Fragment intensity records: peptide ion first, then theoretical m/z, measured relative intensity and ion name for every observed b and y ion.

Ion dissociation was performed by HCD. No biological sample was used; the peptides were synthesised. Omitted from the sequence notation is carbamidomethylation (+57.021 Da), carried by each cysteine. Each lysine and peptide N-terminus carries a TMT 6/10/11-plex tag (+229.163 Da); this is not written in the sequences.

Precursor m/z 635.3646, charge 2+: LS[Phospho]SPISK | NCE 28
337.226 10 y4(2+)
343.254 609 b1
376.276 240 y1
463.308 260 y2
510.253 420 b2
576.392 60 y3
597.285 270 b3
673.445 999 y4
694.337 30 b4
760.477 949 y5
807.422 60 b5
927.475 80 y6

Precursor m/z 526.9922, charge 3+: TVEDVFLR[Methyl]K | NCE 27
331.218 20 b1
376.276 40 y1
453.310 999 y5(2+)
510.824 40 y6(2+)
559.329 20 b3
602.350 20 b8(2+)
624.879 30 y8(2+)
674.356 280 b4
773.424 30 b5
920.493 20 b6

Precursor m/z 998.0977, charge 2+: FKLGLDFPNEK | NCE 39
376.276 719 y1
377.239 170 b1
505.318 180 y2
566.860 270 b6(2+)
619.361 80 y3
640.394 80 b7(2+)
716.414 779 y4
734.497 519 b2
745.942 50 b9(2+)
809.982 110 y10(2+)
847.581 240 b3
863.482 789 y5
904.602 160 b4
978.509 130 y6
1017.686 100 b5
1091.593 50 y7
1132.713 999 b6
1148.615 180 y8
1261.699 100 y9
1279.781 160 b7
1490.877 40 b9

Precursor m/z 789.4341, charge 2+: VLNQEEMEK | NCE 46
329.239 999 b1
376.276 330 y1
442.323 330 b2
505.318 130 y2
556.366 300 b3
636.359 140 y3
684.424 130 b4
765.401 90 y4
813.467 120 b5
894.444 40 y5
942.509 90 b6
1073.550 30 b7

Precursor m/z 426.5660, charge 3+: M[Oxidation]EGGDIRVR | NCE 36
175.119 70 y1
215.648 20 y3(2+)
272.190 999 y4(2+)
274.187 50 y2
377.206 10 b1
386.725 40 y7(2+)
451.246 30 y8(2+)
735.318 30 b5

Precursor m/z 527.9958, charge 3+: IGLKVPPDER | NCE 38
175.119 230 y1
304.162 999 y2
343.254 60 b1
400.276 30 b2
435.812 240 b4(2+)
485.347 330 b5(2+)
513.360 30 b3
516.241 10 y4
533.873 20 b6(2+)
613.294 80 y5
620.367 70 y9(2+)
639.913 579 b8(2+)
704.434 40 b9(2+)
870.618 20 b4
969.686 20 b5

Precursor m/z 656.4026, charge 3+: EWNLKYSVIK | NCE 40
359.213 839 b1
376.276 999 y1
489.360 589 y2
545.292 250 b2
565.342 380 b5(2+)
588.428 250 y3
598.394 140 y6(2+)
646.874 200 b6(2+)
654.936 120 y7(2+)
659.335 599 b3
675.460 509 y4
690.390 460 b7(2+)
711.958 130 y8(2+)
739.924 230 b8(2+)
772.419 350 b4
796.466 120 b9(2+)
804.997 190 y9(2+)
838.524 579 y5
1129.677 40 b5
1195.781 60 y6
1292.740 50 b6
1379.772 40 b7

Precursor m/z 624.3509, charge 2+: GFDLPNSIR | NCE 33
175.119 333 y1
287.192 67 b1
288.203 33 y2
375.235 200 y3
434.260 33 b2
549.287 999 b3
586.331 100 y5
662.371 366 b4
699.415 666 y6
873.467 67 b6
960.499 100 b7
961.510 100 y8
1073.583 67 b8

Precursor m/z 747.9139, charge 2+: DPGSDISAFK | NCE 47
345.197 999 b1
376.276 240 y1
499.271 40 b3
523.344 170 y2
586.303 40 b4
594.381 90 y3
681.413 120 y4
701.330 410 b5
794.497 50 y5
814.414 40 b6
901.446 40 b7
1150.631 30 y9

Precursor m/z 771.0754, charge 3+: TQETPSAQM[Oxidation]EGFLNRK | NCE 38
266.692 42 y2(2+)
323.714 42 y3(2+)
331.218 510 b1
376.276 489 y1
380.256 64 y4(2+)
453.790 64 y5(2+)
459.276 404 b2
482.301 850 y6(2+)
532.377 42 y2
546.822 170 y7(2+)
588.319 872 b3
646.420 42 y3
689.367 999 b4
759.504 42 y4
811.930 42 y12(2+)
873.452 191 b6
906.572 21 y5
944.489 234 b7
963.594 170 y6
1072.547 128 b8
1092.636 85 y7

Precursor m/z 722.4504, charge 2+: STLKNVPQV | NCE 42
246.145 80 y2
317.202 130 b1
343.198 220 y3
418.250 190 b2
444.800 220 b4(2+)
501.821 999 b5(2+)
531.334 150 b3
551.355 290 b6(2+)
599.882 20 b7(2+)
663.911 40 b8(2+)
888.592 80 b4
913.567 20 y6
1002.635 190 b5
1101.703 30 b6

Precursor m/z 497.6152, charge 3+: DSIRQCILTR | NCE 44
175.119 999 y1
276.167 230 y2
345.197 460 b1
351.211 260 b4(2+)
389.251 340 y3
415.240 160 b5(2+)
432.229 769 b2
473.766 50 y7(2+)
495.255 390 b6(2+)
502.335 210 y4
545.313 260 b3
551.797 120 b7(2+)
573.824 290 y9(2+)
608.339 60 b8(2+)
658.863 50 b9(2+)
662.365 240 y5
701.414 50 b4
790.424 190 y6
989.504 40 b6

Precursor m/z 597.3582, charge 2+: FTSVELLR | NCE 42
175.119 999 y1
288.203 70 y2
377.239 140 b1
401.287 190 y3
478.286 70 b2
565.318 200 b3
629.398 20 y5
664.387 160 b4
716.430 40 y6
793.429 390 b5
817.478 80 y7
906.513 70 b6

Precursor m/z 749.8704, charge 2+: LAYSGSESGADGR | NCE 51
175.119 260 y1
232.140 999 y2
343.254 500 b1
347.167 40 y3
414.291 360 b2
475.226 20 y5
562.258 50 y6
577.355 130 b3
664.387 70 b4
721.408 70 b5
808.440 30 b6
937.483 10 b7